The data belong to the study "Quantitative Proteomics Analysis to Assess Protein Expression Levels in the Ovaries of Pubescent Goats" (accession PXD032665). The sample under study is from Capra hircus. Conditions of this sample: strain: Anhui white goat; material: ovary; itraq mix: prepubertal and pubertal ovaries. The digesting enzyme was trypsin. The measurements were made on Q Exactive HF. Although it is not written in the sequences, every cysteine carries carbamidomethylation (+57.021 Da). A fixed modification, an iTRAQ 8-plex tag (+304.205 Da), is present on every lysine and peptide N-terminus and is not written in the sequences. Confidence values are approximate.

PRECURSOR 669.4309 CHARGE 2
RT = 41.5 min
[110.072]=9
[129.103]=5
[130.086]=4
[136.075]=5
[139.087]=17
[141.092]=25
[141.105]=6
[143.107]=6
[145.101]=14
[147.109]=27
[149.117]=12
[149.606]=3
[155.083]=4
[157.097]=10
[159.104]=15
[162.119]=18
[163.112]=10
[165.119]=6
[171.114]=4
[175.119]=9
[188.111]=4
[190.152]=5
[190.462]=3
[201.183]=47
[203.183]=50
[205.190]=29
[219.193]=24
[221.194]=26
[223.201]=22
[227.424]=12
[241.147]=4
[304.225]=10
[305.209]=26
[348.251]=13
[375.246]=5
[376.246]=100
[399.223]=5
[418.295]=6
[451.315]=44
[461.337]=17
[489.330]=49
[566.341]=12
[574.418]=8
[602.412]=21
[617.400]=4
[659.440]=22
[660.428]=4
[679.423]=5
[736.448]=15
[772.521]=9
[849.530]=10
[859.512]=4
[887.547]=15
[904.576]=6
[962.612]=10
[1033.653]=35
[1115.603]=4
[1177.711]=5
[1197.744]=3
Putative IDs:
1. ALLGLDK	0.99
Modifications: only the fixed ones; Chemical formula: C47[13C]14H108N14[15N]2O16; Theoretical neutral mass: 1336.8540 Da; Precursor error: -5.0 ppm; Backbone bonds with an ion: 6 of 6; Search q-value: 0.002; Protein: Rab11 family-interacting protein 1 (RAB11FIP1, A0A452FZ29); Residues: 98-104
Annotated peaks:
451.315,y(1)
566.341,y(2)
679.423,y(3)
736.448,y(4)
849.530,y(5)
962.612,y(6)
376.246,b(1)
489.330,b(2)
602.412,b(3)
659.440,b(4)
772.521,b(5)
887.547,b(6)
348.251,a(1)
461.337,a(2)
574.418,a(3)
660.428,p-18^2
399.223,int. LGLD
305.209,whole tag